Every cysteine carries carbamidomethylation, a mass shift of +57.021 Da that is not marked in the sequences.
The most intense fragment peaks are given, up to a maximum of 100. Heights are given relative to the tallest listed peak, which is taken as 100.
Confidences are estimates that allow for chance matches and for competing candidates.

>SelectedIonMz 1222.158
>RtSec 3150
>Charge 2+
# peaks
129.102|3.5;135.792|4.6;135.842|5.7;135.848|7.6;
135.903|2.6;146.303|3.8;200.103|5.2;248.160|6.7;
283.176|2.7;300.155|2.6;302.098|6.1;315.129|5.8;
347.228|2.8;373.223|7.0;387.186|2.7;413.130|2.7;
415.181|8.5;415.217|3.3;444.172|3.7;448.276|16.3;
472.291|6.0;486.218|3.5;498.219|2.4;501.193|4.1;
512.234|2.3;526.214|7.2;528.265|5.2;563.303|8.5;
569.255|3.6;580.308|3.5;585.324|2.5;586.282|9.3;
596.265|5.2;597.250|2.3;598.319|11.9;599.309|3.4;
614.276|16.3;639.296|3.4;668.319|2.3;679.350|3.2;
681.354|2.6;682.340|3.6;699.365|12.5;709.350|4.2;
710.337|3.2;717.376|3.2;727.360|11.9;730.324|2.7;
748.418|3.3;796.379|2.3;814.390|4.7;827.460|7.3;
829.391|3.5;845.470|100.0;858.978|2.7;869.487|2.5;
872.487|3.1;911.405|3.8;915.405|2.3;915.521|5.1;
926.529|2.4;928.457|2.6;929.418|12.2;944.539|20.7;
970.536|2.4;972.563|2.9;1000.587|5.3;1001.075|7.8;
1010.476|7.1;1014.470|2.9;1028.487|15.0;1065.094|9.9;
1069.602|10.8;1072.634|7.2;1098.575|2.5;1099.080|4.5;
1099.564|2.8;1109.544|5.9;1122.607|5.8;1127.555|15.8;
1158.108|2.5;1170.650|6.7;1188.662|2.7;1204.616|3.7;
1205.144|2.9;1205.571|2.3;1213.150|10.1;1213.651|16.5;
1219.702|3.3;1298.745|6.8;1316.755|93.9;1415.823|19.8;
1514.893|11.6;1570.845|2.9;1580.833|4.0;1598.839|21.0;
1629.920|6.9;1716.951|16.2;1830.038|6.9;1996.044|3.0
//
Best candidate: AQDEGLLSDVVPFKVPGKDTVTK - 99%
PTMs: none
Molecular formula: C109H179N27O36
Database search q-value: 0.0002
Taxon: Homo sapiens
Neutral mass: 2442.301 Da
Order not shown by the fragments: A1-Q2, G17-K18, T22-K23
Annotated peaks: 248.160 y2, 347.228 y3, 448.276 y4, 563.303 y5, 748.418 y7, 845.470 y8, 944.539 y9, 1072.634 y10, 1219.702 y11, 1316.755 y12, 1415.823 y13, 1514.893 y14, 1629.920 y15, 1716.951 y16, 858.978 y16²⁺, 1830.038 y17, 915.521 y17²⁺, 1065.094 y20²⁺, 1122.607 y21²⁺, 200.103 b2, 315.129 b3, 444.172 b4, 501.193 b5, 614.276 b6, 727.360 b7, 814.390 b8, 929.418 b9, 1028.487 b10, 1127.555 b11, 1598.839 b15, 1996.044 b19, 1098.575 b21²⁺, 129.102 y1-H2O, 827.460 y8-H2O, 926.529 y9-H2O, 1298.745 y12-H2O, 596.265 b6-H2O, 597.250 b6-NH3, 709.350 b7-H2O, 710.337 b7-NH3, 796.379 b8-H2O, 911.405 b9-H2O, 1010.476 b10-H2O, 1109.544 b11-H2O, 1580.833 b15-H2O, 586.282 a6, 699.365 a7, 1099.564 a11, 1570.845 a15, 1213.150 p-H2O²⁺, 1213.651 p-NH3²⁺, 283.176 internal PGK, 300.155 internal EGL, 302.098 internal DEG, 373.223 internal PFK, 415.181 internal DEGL, 415.217 internal LSDV, 472.291 internal VPFK, 598.319 internal PGKDTV, 1099.080 b21²⁺ M+1

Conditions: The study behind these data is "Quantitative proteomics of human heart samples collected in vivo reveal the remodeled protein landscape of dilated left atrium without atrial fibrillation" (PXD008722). The sample material stems from Homo sapiens. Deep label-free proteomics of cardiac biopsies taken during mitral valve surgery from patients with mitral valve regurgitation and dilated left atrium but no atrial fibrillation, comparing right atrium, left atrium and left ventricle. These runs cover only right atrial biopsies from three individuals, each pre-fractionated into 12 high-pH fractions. Experimental condition: material: right atrium biopsy; clinical group: mitral valve regurgitation; fraction: 3. The digest was prepared with trypsin. Setup: Q Exactive, HCD.